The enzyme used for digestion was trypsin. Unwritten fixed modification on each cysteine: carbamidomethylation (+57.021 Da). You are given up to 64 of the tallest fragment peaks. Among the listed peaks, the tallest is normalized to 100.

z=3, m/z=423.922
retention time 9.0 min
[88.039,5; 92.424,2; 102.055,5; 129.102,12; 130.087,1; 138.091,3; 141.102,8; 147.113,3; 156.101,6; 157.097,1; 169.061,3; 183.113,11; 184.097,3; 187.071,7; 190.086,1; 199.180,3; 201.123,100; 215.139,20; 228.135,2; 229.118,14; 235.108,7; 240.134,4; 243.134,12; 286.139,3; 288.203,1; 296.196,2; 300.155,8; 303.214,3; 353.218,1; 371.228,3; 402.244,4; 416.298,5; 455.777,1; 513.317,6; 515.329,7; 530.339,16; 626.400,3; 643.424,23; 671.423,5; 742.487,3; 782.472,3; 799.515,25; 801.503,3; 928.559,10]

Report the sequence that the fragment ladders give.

Since the precursor at m/z 423.922 has charge 3+, its neutral mass is 1268.744 Da.

y ions: C-terminus first, starting mass water plus a proton (19.018):
y1 147.113: +128.095 = K
y2 303.214: +156.101 = R
y3 416.298: +113.084 = L/I
y4 530.339: +114.041 = N
y5 643.424: +113.085 = L/I
y6 742.487: +99.063 = V
y7 799.515: +57.028 = G
y8 928.559: +129.044 = E
Subtracting the last y ion from MH+: 341.19 = a stretch that the mass alone does not identify

These steps get as far as <gap 341.19>EGVLNLRK, leaving the gaps open. Mass does not tell L from I, so L stands for either.

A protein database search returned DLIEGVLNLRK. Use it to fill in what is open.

341.19: DLI, 341.195 by calculation
The peptide's calculated mass is 1268.745 Da.

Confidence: firm
Fragment annotation: 201.12 a2, 799.52 y7, 643.42 y5, 215.14 int. IE-CO, 530.34 y4, 229.12 b2, 243.13 int. IE, 129.10 y1-H2O, 928.56 y8, 300.16 int. IEG, 187.07 int. EG, 513.32 y4-NH3, 416.30 y3, 102.06 imm E, 88.04 a1, 742.49 y6, 286.14 int. EGV, 147.11 y1, 169.06 int. EG-H2O, 626.40 y5-NH3, 303.21 y2, 228.14 int. LN, 157.10 int. GV, 130.09 y1-NH3, 455.78 y8-H2O²⁺